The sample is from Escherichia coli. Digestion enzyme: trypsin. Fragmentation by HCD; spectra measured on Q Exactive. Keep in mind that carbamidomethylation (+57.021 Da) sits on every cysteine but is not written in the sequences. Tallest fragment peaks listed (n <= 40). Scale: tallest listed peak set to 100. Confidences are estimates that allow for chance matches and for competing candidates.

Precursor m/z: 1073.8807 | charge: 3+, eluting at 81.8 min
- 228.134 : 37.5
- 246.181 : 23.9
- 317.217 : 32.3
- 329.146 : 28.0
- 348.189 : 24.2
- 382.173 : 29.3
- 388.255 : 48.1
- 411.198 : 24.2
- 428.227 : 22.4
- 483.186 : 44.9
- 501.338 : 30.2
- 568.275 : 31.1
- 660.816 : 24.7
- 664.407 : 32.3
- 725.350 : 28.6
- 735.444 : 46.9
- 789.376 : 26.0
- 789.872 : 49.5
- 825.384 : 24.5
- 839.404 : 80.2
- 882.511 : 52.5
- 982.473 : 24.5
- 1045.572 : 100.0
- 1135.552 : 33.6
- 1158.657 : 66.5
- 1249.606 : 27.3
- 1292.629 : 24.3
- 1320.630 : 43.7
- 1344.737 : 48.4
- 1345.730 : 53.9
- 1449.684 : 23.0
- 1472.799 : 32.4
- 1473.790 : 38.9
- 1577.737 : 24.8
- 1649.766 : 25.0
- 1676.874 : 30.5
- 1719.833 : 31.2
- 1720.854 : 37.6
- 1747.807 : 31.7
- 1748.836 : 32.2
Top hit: YGFDISRPAQNAQEAVQWLYFAYLAAVK (98%)
PTMs: none | Monoisotopic mass: 3218.6189 Da | Precursor mass error: +0.4 ppm | Bond coverage: 17 of 27 | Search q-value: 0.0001 | Protein: PFL-like enzyme TdcE (tdcE, P42632) | Residues: 245-272 | Organism: Escherichia coli | Observed mass: 3218.620 Da | Order not shown by the fragments: Y1-D4, I5-R7, P8-Q10, Q13-E14, A15-V16, V27-K28
Peak assignments:
m/z 246.181: y2+
m/z 317.217: y3+
m/z 388.255: y4+
m/z 501.338: y5+
m/z 664.407: y6+
m/z 735.444: y7+
m/z 882.511: y8+
m/z 1045.572: y9+
m/z 1158.657: y10+
m/z 1344.737: y11+
m/z 1472.799: y12+
m/z 483.186: b4+
m/z 839.404: b7+
m/z 1135.552: b10+
m/z 568.275: b10++
m/z 1249.606: b11+
m/z 1320.630: b12+
m/z 660.816: b12++
m/z 1577.737: b14+
m/z 789.376: b14++
m/z 411.198: b7-H2O++
m/z 1292.629: a12+
m/z 228.134: int(VQ)
m/z 329.146: int(AQE)
m/z 348.189: int(AYL)
m/z 382.173: int(YFA)
m/z 428.227: int(QWL)
m/z 1345.730: y11+ M+1